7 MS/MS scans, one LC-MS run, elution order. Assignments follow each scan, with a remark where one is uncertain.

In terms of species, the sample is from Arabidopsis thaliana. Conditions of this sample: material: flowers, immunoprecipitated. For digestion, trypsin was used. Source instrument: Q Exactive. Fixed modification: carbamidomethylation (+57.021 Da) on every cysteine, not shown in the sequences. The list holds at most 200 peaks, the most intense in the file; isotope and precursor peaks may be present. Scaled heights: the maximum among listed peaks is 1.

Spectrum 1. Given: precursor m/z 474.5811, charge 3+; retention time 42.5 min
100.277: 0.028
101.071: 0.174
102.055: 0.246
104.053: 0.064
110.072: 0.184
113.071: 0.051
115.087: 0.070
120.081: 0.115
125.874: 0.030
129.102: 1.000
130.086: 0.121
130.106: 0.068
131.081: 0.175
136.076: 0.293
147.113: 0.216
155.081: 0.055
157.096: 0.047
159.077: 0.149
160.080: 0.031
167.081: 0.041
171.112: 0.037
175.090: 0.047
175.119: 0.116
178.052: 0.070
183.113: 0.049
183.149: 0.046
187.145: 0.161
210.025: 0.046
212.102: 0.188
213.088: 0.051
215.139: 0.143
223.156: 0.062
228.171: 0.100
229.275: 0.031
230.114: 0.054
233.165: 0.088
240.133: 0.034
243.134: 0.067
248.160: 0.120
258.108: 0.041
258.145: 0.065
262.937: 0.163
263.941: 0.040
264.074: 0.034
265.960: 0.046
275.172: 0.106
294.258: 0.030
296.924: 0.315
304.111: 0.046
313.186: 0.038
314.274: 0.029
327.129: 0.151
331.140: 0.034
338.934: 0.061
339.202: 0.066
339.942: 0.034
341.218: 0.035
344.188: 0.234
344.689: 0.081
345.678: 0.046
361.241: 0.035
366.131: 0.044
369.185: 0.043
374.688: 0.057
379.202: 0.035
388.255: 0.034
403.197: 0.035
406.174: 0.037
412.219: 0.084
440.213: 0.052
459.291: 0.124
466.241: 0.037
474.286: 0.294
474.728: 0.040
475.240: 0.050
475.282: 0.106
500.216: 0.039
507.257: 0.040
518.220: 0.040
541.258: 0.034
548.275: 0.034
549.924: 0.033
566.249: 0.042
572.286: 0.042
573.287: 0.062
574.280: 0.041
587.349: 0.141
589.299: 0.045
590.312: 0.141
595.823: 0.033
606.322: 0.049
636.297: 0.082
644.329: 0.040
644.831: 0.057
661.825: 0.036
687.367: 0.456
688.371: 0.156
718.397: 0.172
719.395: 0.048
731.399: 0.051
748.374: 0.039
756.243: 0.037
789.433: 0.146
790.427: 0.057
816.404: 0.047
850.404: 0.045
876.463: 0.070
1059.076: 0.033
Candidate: VKYSQEPDNITK (99%)
Elemental formula: C62H100N16O22
Precursor mass error: +1.2 ppm
Neutral mass: 1420.721 Da
Residues the ladder does not order: Y3-Q5, D8-N9
Ions assigned: 147.113 y1+ | 248.160 y2+ | 361.241 y3+ | 590.312 y5+ | 687.367 y6+ | 344.188 y6++ | 816.404 y7+ | 661.825 y11++ | 228.171 b2+ | 606.322 b5+ | 129.102 y1-H2O+ | 130.086 y1-NH3+ | 573.287 y5-NH3+ | 507.257 y9-H2O++ | 589.299 b5-NH3+ | 327.129 int. PDN | 440.213 int. PDNI | 541.258 int. PDNIT | 101.071 imm Q | 102.055 imm E | 136.076 imm Y | 130.106 y1-H2O+ isotope | 344.689 y6++ isotope | 688.371 y6+ isotope

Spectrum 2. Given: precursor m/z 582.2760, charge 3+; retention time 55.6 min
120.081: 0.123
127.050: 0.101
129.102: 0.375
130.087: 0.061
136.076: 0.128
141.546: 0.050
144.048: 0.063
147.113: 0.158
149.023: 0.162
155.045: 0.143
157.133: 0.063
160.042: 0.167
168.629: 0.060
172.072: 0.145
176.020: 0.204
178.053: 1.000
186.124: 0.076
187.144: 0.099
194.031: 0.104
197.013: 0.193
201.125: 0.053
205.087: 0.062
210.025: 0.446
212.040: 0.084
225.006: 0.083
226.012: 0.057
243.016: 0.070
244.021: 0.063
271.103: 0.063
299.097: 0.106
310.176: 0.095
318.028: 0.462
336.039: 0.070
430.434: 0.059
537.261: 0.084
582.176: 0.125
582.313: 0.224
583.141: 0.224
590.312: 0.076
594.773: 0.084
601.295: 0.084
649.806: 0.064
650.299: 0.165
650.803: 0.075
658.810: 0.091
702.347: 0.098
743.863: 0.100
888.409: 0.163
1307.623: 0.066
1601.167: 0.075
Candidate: GNSGLQDGKGETGSFYK (99%)
Elemental formula: C74H113N21O28
Precursor mass error: -0.1 ppm
Neutral mass: 1743.806 Da
Residues the ladder does not order: G1-N2, G4-L5, G8-K9, G10-E11, G13-F15
Ions assigned: 147.113 y1+ | 310.176 y2+ | 601.295 y5+ | 702.347 y6+ | 888.409 y8+ | 537.261 y10++ | 594.773 y11++ | 658.810 y12++ | 743.863 y14++ | 172.072 b2+ | 129.102 y1-H2O+ | 130.087 y1-NH3+ | 649.806 y12-H2O++ | 650.299 y12-NH3++ | 155.045 b2-NH3+ | 299.097 b4-NH3+ | 120.081 imm F | 136.076 imm Y | 650.803 y12-NH3++ isotope

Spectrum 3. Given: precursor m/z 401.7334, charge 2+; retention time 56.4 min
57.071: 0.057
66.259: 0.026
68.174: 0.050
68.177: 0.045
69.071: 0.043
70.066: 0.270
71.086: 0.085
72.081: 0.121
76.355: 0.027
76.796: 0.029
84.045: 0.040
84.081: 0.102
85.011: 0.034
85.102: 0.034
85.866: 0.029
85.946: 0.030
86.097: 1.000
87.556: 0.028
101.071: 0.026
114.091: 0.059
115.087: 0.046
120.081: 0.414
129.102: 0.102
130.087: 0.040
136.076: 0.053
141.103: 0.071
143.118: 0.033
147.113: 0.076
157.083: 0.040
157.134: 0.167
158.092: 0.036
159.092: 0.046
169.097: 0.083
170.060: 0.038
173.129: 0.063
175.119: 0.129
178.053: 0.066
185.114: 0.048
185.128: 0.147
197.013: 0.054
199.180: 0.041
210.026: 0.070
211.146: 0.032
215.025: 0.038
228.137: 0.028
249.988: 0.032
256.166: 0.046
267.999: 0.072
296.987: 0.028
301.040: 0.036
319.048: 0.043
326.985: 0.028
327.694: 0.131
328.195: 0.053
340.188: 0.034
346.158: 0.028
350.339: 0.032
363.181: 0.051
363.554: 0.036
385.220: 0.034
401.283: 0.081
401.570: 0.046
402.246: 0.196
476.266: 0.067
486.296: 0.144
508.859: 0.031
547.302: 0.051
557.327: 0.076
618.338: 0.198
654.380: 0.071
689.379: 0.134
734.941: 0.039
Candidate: IAAALMGR (99%)
Elemental formula: C34H63N11O9S
Precursor mass error: -1.1 ppm
Neutral mass: 801.452 Da
Residues the ladder does not order: M6-G7
Ions assigned: 175.119 y1+ | 363.181 y3+ | 476.266 y4+ | 547.302 y5+ | 618.338 y6+ | 689.379 y7+ | 185.128 b2+ | 256.166 b3+ | 158.092 y1-NH3+ | 346.158 y3-NH3+ | 157.134 a2+ | 86.097 imm L/I

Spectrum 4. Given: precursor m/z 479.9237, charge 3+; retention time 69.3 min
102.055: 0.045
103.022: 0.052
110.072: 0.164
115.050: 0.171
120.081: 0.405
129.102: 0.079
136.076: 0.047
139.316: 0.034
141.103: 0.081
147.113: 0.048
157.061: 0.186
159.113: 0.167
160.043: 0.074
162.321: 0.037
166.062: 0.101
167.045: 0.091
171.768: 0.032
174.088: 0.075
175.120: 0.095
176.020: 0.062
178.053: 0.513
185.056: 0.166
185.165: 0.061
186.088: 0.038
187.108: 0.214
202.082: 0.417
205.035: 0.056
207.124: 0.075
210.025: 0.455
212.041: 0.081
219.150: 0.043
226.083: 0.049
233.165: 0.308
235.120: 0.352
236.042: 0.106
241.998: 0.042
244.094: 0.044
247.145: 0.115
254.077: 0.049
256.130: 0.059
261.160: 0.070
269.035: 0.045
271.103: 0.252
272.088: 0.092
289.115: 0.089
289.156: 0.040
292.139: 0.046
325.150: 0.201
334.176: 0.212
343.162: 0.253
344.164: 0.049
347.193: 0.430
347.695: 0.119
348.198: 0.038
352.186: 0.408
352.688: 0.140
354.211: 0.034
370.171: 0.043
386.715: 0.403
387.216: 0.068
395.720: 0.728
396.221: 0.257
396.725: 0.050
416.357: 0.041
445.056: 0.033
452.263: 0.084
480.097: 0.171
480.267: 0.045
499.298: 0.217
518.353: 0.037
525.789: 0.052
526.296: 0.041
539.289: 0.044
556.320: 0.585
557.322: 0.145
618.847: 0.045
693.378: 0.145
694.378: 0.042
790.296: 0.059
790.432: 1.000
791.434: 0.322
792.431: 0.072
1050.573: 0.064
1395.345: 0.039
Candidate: SNSVFIPHGPGAVR (99%)
Elemental formula: C64H100N20O18
Precursor mass error: -2.2 ppm
Taxon: Arabidopsis thaliana
Neutral mass: 1436.749 Da
Residues the ladder does not order: S1-N2, V4-F5, P10-V13
Ions assigned: 175.120 y1+ | 499.298 y5+ | 556.320 y6+ | 693.378 y7+ | 347.193 y7++ | 790.432 y8+ | 395.720 y8++ | 452.263 y9++ | 618.847 y12++ | 202.082 b2+ | 289.115 b3+ | 539.289 y6-NH3+ | 185.056 b2-NH3+ | 271.103 b3-H2O+ | 272.088 b3-NH3+ | 370.171 b4-H2O+ | 174.088 a2+ | 159.113 int. SV-CO | 187.108 int. SV | 207.124 int. PH-CO | 219.150 int. VF-CO | 233.165 int. FI-CO | 235.120 int. PH | 247.145 int. VF | 261.160 int. FI | 292.139 int. PHG | 334.176 int. SVF | 110.072 imm H | 120.081 imm F | 347.695 y7++ isotope | 348.198 y7++ 2nd isotope | 396.221 y8++ isotope | 396.725 y8++ 2nd isotope | 557.322 y6+ isotope | 694.378 y7+ isotope | 791.434 y8+ isotope | 792.431 y8+ 2nd isotope

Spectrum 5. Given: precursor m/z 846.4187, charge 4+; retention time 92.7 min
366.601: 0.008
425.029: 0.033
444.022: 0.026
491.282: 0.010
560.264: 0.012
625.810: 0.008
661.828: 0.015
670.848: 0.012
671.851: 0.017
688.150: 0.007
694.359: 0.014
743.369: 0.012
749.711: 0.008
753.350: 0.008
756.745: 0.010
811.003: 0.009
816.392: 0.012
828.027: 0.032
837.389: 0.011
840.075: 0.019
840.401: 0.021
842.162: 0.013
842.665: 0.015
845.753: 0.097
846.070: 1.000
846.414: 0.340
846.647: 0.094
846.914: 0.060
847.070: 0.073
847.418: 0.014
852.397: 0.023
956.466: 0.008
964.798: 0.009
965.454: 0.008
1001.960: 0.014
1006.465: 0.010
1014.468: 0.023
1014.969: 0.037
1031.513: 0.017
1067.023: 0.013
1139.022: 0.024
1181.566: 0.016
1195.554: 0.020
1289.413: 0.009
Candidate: APRPWEDPSTLASSQKEDADSARLPADTSGVK (60%)
Neutral mass: 3381.646 Da
Ions assigned: 491.282 y5+ | 694.359 y14++ | 816.392 y16++ | 1031.513 y20++ | 1067.023 y21++ | 852.397 b7+ | 625.810 b11++ | 964.798 b27+++ | 743.369 y15-NH3++ | 560.264 b10-H2O++ | 842.162 precursor-NH3++++ | 846.414 precursor++++

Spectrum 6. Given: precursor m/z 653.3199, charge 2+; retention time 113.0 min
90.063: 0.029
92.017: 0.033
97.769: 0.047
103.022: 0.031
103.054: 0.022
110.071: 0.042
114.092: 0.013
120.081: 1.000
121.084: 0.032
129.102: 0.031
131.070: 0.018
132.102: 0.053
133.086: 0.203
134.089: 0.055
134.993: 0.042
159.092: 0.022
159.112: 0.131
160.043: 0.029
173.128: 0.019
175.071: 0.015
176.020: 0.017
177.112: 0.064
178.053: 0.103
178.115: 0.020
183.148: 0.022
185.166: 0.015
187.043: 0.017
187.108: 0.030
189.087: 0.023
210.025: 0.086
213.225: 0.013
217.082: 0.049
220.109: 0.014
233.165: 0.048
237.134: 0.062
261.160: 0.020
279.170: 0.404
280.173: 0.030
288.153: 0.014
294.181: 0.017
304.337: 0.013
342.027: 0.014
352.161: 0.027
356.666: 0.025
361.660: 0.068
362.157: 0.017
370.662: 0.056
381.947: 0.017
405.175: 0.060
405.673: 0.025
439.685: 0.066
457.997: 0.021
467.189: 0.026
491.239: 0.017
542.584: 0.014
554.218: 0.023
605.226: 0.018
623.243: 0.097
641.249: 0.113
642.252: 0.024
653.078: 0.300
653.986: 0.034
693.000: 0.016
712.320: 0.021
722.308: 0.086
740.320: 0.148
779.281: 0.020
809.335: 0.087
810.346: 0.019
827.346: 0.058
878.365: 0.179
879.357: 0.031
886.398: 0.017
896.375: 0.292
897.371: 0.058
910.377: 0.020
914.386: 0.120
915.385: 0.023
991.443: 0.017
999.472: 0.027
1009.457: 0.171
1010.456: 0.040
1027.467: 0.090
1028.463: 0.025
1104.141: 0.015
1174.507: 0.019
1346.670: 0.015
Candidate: VHDDSSVSSIFL (99%)
Elemental formula: C57H88N14O21
Precursor mass error: +0.3 ppm
Neutral mass: 1304.625 Da
Residues the ladder does not order: V1-H2
Ions assigned: 132.102 y1+ | 279.170 y2+ | 237.134 b2+ | 352.161 b3+ | 467.189 b4+ | 554.218 b5+ | 641.249 b6+ | 740.320 b7+ | 370.662 b7++ | 827.346 b8+ | 914.386 b9+ | 1027.467 b10+ | 114.092 y1-H2O+ | 261.160 y2-H2O+ | 623.243 b6-H2O+ | 722.308 b7-H2O+ | 361.660 b7-H2O++ | 809.335 b8-H2O+ | 405.175 b8-H2O++ | 896.375 b9-H2O+ | 1009.457 b10-H2O+ | 712.320 a7+ | 999.472 a10+ | 159.112 int. SV-CO | 175.071 int. SS | 187.108 int. SV | 288.153 int. SSI | 110.071 imm H | 120.081 imm F | 121.084 imm F isotope | 280.173 y2+ isotope | 405.673 b8-H2O++ isotope | 642.252 b6+ isotope | 810.346 b8-H2O+ isotope | 897.371 b9-H2O+ isotope | 915.385 b9+ isotope | 1010.456 b10-H2O+ isotope | 1028.463 b10+ isotope

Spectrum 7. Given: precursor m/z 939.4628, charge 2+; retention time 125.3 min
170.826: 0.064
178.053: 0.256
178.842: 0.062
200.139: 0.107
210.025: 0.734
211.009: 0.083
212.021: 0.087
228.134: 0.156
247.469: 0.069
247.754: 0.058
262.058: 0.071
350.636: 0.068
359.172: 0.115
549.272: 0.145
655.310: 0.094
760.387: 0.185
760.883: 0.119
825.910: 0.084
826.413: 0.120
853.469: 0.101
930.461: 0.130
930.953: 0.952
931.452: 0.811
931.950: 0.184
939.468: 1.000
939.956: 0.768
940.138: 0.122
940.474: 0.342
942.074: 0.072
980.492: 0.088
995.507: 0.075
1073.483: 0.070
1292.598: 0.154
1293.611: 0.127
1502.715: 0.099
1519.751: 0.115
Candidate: QVMPLPDEDVFRFER (90%)
Elemental formula: C84H128N22O25S
Precursor mass error: -1.7 ppm
Neutral mass: 1876.911 Da
Residues the ladder does not order: Q1-V2, P4-L5, P6-D7, E8-D9, V10-R15
Ions assigned: 853.469 y6+ | 549.272 y8++ | 655.310 y10++ | 1519.751 y12+ | 760.387 y12++ | 825.910 y13++ | 228.134 b2+ | 359.172 b3+ | 1292.598 y10-NH3+ | 1502.715 y12-NH3+ | 200.139 a2+ | 930.461 precursor-H2O++ | 930.953 precursor-NH3++ | 939.468 precursor++ | 760.883 y12++ isotope | 826.413 y13++ isotope | 931.452 precursor-NH3++ isotope | 931.950 precursor-NH3++ 2nd isotope | 1293.611 y10-NH3+ isotope